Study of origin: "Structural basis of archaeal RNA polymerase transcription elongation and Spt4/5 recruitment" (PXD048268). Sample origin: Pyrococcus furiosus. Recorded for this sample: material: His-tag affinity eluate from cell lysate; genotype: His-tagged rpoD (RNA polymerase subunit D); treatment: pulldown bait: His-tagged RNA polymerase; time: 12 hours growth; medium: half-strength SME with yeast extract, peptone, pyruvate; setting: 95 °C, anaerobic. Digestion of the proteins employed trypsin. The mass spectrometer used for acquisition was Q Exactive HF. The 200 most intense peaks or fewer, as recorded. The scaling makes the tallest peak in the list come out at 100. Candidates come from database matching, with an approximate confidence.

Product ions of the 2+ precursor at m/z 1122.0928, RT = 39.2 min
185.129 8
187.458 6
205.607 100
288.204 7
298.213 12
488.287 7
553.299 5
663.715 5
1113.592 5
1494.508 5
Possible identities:
1. IALINDALEVKETETDAEIR [about even, 60%]
Measured neutral mass: 2242.171 Da
Peak annotations: 298.21 [b3] | 185.13 [b2] | 288.20 [y2] | 488.29 [y4] | 1113.59 [precursor-NH3++]